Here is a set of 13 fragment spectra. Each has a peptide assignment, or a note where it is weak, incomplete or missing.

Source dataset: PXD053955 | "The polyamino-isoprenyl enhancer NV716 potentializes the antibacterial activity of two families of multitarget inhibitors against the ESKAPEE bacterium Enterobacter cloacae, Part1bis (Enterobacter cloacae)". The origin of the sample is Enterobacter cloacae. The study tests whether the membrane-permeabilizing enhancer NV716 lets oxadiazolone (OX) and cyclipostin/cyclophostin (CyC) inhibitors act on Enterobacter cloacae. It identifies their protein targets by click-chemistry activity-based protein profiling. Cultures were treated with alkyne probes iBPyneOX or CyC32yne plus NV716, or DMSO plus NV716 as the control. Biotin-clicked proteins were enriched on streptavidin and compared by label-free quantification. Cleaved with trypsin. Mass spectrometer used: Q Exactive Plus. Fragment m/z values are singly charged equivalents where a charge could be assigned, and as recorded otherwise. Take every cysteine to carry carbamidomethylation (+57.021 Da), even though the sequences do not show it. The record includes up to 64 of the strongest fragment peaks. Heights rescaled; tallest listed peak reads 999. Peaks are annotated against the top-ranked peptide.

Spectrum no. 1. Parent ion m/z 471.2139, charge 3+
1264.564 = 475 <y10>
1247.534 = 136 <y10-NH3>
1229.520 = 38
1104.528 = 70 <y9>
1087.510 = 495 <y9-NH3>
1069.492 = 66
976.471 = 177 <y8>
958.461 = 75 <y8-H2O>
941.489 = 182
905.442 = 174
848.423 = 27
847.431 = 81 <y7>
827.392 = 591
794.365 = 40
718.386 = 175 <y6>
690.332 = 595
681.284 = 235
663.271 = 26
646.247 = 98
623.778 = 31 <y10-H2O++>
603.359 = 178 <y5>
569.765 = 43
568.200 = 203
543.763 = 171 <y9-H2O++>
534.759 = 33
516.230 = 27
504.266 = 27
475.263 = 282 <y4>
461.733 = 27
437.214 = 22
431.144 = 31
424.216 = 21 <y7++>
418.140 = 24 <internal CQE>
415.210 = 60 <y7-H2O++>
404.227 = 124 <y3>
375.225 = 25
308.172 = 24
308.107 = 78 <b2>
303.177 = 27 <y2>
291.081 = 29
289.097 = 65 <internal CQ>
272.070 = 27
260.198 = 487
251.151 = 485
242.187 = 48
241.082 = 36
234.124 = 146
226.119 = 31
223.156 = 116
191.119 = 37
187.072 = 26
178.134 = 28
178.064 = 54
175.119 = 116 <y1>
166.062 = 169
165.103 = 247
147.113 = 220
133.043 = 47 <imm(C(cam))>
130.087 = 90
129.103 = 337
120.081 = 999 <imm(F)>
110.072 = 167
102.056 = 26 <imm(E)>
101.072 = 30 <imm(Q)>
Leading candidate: FCQEEDKATQR
Certainty: 99%

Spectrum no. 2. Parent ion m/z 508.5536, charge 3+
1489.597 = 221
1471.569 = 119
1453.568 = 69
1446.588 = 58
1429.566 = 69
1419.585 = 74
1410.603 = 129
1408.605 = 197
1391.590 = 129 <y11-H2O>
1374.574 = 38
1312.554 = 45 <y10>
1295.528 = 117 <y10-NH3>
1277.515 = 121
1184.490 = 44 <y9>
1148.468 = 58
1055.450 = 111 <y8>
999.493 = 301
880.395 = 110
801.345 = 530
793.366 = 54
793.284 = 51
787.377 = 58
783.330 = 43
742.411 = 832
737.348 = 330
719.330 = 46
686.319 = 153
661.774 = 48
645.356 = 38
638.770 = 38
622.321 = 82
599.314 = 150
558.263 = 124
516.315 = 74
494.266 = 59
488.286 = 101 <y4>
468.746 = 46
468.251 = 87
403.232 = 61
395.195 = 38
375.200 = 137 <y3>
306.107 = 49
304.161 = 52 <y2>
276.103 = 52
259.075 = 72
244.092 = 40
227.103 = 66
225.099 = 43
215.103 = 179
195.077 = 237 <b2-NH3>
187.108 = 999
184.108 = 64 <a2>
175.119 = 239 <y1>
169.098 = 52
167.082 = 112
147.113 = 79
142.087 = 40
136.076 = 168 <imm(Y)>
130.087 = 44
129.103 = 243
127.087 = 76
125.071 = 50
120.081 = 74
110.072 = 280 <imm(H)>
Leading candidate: NPQEHYNELAER with an aluminium ion in place of three protons (+23.958 Da); the site is not settled
Certainty: 90%

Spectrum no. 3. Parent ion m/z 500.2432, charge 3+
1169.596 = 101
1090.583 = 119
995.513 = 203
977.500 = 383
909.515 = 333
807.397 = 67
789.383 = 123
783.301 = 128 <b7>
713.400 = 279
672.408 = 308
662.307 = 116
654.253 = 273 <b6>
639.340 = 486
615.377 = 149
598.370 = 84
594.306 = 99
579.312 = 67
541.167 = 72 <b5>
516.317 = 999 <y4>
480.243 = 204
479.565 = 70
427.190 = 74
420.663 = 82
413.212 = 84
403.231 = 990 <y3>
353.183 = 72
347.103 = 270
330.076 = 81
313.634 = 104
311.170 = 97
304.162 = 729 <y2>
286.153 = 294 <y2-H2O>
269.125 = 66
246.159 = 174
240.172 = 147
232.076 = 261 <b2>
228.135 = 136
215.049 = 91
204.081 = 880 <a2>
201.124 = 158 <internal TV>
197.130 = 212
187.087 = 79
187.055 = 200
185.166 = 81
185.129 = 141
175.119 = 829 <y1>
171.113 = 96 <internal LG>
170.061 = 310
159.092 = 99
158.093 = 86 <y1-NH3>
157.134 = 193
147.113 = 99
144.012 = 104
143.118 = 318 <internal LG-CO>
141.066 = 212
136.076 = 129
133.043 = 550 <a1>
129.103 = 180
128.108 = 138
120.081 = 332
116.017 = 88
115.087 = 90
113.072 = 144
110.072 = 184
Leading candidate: CADLGLETVIVER, carrying an aluminium ion in place of three protons (+23.958 Da) at an undetermined site
Certainty: 90%

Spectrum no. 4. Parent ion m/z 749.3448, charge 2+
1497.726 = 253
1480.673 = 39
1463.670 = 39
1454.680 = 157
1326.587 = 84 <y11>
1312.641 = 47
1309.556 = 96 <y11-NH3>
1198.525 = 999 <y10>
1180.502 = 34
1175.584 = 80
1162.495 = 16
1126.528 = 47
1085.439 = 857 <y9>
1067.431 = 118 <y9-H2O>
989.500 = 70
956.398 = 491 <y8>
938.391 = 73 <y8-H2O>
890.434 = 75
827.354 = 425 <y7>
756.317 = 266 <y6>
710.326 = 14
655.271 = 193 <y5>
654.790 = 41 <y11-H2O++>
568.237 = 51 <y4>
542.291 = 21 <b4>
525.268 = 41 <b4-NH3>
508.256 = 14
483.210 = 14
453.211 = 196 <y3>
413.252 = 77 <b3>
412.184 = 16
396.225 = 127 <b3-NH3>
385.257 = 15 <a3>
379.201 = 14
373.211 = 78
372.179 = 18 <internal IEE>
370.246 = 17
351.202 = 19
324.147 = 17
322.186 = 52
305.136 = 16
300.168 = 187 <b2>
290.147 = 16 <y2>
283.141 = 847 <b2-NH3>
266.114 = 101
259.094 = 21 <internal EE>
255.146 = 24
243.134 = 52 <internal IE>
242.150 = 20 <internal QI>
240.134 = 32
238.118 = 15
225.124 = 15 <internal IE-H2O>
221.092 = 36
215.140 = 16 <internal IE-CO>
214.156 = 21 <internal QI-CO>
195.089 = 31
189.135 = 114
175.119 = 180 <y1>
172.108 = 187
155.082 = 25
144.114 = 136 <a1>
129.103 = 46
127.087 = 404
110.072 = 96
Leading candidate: K[Carbamyl]QIEEATSDYDR
Certainty: 85%

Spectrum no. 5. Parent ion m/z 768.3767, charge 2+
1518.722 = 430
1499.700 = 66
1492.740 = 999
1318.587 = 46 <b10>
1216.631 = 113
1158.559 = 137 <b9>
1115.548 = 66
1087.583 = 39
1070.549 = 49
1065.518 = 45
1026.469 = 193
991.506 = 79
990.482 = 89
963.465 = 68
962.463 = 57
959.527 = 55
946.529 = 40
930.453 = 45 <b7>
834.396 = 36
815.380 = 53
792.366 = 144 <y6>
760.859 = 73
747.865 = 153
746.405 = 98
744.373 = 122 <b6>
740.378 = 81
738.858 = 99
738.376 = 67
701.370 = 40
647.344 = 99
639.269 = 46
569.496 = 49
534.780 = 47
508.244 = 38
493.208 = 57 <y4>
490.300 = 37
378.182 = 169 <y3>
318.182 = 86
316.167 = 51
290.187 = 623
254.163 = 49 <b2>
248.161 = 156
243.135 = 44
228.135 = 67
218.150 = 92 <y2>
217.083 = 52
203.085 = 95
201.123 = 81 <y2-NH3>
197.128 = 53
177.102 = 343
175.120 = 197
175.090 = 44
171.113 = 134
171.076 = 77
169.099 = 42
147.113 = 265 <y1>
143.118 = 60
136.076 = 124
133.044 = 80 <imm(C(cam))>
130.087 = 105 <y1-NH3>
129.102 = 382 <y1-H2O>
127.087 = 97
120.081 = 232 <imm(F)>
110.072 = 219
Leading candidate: RPFK[Carbamyl]GDWLDCAK
Certainty: 70%
Also possible: [Carbamyl]-RPFKGDWLDCAK - 10%
The fragments leave the site open.

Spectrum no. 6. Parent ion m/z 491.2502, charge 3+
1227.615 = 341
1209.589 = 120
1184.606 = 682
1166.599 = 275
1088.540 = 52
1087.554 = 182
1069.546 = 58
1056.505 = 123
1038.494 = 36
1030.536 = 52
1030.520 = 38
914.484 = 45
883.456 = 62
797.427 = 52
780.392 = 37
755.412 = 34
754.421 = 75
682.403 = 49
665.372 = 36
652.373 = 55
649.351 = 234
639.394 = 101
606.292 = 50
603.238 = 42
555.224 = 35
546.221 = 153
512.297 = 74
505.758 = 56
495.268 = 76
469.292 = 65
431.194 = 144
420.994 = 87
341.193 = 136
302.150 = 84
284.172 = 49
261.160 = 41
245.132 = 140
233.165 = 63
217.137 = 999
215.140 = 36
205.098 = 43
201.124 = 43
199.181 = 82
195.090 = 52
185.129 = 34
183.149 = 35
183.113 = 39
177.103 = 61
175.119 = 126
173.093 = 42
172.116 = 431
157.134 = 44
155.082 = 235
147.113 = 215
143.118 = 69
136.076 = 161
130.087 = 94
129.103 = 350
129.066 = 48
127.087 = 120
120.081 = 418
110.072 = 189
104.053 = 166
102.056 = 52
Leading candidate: unidentified

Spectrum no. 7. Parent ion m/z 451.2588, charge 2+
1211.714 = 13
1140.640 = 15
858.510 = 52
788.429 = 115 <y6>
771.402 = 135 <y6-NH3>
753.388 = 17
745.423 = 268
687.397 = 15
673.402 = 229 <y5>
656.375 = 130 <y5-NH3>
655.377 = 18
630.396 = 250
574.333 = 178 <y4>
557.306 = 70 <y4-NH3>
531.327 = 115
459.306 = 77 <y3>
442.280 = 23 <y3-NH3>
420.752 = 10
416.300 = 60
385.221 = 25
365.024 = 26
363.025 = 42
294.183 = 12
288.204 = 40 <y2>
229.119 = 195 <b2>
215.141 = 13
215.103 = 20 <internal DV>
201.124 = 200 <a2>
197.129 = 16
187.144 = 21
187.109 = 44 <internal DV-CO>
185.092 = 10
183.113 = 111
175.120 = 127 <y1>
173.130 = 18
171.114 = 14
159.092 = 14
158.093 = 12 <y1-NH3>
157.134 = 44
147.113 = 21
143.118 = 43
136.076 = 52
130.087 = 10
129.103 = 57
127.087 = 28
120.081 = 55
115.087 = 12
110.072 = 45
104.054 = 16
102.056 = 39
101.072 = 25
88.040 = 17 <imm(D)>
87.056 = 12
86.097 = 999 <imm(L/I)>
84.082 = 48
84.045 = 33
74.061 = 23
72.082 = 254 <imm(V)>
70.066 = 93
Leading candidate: LDVDK[Carbamyl]LR
Certainty: 90%

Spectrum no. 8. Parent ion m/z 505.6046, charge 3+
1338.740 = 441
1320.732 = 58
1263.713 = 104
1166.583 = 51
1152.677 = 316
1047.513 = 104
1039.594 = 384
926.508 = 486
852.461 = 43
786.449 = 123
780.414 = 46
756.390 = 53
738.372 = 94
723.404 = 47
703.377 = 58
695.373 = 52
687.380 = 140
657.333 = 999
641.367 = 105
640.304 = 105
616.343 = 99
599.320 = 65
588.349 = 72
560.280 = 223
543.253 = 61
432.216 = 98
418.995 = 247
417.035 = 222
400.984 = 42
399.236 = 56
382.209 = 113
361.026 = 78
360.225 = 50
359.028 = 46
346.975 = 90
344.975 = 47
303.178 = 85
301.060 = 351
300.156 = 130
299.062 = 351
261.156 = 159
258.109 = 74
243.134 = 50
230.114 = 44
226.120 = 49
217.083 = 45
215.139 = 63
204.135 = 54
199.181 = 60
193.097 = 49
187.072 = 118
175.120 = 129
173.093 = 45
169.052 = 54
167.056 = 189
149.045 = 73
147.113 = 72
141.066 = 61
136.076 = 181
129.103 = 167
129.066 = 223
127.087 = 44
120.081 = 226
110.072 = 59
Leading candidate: unknown

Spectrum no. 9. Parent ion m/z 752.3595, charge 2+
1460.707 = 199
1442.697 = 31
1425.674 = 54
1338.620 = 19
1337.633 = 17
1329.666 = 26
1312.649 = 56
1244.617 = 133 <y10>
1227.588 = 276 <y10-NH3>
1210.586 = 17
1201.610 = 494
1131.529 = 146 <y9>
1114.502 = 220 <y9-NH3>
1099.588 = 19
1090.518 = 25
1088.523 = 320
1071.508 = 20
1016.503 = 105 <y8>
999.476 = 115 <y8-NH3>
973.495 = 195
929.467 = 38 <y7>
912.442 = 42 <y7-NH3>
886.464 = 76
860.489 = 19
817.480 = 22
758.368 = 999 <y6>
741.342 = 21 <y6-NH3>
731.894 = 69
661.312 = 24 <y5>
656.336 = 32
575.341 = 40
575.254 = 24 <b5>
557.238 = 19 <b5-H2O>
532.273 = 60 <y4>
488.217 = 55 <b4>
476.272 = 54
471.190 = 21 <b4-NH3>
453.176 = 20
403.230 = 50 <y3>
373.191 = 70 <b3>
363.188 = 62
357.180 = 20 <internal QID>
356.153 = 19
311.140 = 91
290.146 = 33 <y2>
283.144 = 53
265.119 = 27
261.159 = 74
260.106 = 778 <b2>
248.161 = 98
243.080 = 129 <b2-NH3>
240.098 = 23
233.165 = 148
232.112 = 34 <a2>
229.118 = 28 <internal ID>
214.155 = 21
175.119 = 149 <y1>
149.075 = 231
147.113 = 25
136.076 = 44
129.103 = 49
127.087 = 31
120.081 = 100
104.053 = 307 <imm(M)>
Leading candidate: MQIDSK[Carbamyl]PEELDR
Certainty: 90%

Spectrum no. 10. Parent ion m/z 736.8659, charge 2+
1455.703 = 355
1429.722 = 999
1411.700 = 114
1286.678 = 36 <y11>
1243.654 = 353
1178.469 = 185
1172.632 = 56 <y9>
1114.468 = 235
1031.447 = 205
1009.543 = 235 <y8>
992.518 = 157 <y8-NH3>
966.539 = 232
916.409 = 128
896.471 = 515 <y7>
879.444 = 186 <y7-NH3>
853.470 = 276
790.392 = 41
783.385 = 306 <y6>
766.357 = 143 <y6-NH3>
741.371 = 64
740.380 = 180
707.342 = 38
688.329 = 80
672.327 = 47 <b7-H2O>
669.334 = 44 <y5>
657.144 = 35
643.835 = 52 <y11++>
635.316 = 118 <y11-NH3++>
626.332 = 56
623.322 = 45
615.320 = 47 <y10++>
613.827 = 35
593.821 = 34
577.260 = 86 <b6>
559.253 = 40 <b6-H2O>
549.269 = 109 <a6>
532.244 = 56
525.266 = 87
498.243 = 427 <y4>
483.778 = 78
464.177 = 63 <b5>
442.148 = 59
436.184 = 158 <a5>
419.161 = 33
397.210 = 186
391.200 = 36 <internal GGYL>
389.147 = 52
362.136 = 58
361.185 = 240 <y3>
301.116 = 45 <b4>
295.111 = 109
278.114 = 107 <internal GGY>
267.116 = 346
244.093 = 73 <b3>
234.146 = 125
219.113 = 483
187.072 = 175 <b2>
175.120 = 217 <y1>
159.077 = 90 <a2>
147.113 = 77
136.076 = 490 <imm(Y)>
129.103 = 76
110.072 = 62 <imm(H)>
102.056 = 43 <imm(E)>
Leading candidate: GEGGYLLNK[Carbamyl]HGER
Certainty: 85%

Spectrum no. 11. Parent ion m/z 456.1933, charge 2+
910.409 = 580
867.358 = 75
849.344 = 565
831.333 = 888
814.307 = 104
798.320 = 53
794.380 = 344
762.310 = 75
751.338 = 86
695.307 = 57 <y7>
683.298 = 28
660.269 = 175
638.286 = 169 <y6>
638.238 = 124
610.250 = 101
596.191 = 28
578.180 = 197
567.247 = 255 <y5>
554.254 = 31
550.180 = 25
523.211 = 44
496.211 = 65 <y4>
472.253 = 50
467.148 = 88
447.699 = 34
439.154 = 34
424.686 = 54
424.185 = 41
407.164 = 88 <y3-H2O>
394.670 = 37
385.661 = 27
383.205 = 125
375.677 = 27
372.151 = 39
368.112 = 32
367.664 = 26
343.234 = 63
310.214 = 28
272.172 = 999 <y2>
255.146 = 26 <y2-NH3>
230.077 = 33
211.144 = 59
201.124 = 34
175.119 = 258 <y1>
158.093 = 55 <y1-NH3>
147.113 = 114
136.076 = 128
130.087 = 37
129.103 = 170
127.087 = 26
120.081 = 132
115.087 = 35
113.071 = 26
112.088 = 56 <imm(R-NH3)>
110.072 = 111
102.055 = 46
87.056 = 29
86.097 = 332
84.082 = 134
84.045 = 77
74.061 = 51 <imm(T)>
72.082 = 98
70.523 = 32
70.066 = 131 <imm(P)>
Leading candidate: DTGAAAEPR with an aluminium ion in place of three protons (+23.958 Da) (unlocalised)
Certainty: 90%

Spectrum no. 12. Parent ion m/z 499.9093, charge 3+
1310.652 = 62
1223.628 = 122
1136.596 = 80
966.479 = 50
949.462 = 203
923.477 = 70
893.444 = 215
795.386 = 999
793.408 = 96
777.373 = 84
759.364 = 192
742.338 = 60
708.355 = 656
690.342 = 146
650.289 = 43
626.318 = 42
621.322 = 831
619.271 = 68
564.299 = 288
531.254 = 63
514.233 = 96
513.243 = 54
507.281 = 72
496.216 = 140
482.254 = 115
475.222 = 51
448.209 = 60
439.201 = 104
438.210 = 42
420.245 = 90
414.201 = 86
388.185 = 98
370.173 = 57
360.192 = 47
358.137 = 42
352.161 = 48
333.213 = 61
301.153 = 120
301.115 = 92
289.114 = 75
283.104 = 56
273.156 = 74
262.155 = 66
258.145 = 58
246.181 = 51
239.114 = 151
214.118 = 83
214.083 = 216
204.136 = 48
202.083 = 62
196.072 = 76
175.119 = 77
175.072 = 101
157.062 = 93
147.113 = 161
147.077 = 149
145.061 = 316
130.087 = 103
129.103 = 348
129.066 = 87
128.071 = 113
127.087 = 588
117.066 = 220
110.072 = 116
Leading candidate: no peptide assigned

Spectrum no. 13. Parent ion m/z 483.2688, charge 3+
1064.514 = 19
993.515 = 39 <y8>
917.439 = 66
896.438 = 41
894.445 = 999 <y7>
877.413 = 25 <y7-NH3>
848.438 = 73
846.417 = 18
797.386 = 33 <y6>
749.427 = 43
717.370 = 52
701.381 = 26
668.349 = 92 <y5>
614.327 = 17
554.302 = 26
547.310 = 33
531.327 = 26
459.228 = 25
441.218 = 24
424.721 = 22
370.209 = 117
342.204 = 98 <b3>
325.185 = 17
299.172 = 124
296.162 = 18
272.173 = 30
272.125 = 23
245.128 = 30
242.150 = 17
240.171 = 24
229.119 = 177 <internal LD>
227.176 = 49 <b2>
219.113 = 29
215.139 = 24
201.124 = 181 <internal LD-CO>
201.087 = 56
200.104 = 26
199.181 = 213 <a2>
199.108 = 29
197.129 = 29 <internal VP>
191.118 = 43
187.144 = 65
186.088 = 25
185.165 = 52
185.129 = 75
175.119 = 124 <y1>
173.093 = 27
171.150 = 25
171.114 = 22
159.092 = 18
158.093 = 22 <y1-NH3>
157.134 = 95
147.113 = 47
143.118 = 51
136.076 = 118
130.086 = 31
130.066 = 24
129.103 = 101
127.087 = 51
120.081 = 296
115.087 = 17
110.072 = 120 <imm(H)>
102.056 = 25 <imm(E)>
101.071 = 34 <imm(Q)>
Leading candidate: ILDIVPES[Formyl]LHQR
Certainty: 85%